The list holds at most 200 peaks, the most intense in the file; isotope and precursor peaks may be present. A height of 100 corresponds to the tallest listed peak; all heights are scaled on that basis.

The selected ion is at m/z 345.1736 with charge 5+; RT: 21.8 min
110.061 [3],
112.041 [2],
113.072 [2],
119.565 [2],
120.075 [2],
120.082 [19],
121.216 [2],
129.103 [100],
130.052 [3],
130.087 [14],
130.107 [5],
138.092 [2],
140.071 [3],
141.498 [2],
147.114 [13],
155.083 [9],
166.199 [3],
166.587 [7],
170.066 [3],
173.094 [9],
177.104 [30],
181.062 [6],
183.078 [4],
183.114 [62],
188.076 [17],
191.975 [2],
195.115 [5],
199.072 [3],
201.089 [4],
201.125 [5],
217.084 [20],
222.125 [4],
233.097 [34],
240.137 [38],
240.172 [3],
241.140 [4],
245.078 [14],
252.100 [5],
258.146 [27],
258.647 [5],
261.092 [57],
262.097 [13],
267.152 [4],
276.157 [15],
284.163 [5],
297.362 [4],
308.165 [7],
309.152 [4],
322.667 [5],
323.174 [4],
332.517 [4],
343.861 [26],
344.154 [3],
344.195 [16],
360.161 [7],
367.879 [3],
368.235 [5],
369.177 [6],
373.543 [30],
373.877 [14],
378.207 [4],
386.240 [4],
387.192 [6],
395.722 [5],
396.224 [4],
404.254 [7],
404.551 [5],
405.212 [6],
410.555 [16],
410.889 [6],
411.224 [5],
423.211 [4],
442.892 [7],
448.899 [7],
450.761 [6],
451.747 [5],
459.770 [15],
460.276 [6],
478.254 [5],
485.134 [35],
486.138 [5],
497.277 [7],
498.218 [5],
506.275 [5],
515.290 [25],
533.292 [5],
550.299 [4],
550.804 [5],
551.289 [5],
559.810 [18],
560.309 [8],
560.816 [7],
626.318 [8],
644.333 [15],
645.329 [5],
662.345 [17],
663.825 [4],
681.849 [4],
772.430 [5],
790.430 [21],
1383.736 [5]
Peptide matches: {"MEVDEAEKKEEKEK": "99%"}
PTMs: none; Molecular formula: C71H120N18O29S; Monoisotopic mass: 1720.8189 Da; Error: +7.4 ppm; Share of listed intensity explained: 49%; Cleavages seen: 10 of 13; Protein match: 26S proteasome non-ATPase regulatory subunit 1 (PSMD1, Q99460); Location: 854-867; Measured neutral mass: 1720.832 Da; Residues the ladder does not order: M1-E2, D4-E5, A6-E7
Peak identities: 129.103 [y_1-H2O+]; 261.092 [b_2+]; 233.097 [a_2+]; 373.543 [y_9+++]; 258.146 [y_2-H2O+]; 515.290 [y_4-H2O+]; 790.430 [y_6+]; 559.810 [y_9++]; 662.345 [y_5+]; 459.770 [y_7++]; 644.333 [y_5-H2O+]; 276.157 [y_2+]; 130.087 [y_1-NH3+]; 373.877 [y_9+++ isotope]; 147.114 [y_1+]; 262.097 [b_2+ isotope]; 560.309 [y_9++ isotope]; 360.161 [b_3+]; 404.254 [y_3+]; 560.816 [y_9++ 2nd isotope]; 450.761 [y_7-H2O++]; 460.276 [y_7++ isotope]; 387.192 [internal KEE]; 369.177 [internal KEE-H2O]; 533.292 [y_4+]; 772.430 [y_6-H2O+]; 322.667 [y_5-H2O++]; 550.804 [y_9-H2O++]; 130.107 [y_1-H2O+ isotope]; 395.722 [y_6++]; 681.849 [y_11++]; 386.240 [y_3-H2O+]; 267.152 [y_4++]; 396.224 [y_6++ isotope]

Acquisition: The sample analysed here came from Homo sapiens. Protein cleavage by trypsin. Fragmentation: HCD.